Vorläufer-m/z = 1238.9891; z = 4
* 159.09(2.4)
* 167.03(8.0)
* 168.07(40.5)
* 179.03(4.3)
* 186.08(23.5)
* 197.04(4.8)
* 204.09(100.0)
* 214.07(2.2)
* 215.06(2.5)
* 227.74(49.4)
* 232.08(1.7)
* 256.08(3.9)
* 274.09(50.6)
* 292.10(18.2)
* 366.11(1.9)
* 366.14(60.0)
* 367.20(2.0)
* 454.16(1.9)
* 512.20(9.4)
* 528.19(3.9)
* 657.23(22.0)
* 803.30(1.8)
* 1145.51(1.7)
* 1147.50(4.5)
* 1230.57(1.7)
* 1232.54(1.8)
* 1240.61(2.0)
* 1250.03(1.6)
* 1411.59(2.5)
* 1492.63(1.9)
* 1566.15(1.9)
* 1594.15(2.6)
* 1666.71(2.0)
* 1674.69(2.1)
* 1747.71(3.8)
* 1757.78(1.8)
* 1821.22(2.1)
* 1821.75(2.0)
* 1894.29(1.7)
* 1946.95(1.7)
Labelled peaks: -
Best candidate: unidentified
Neutral mass: 4951.927 Da

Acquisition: The digesting enzyme was trypsin. Fragmentation was carried out by HCD.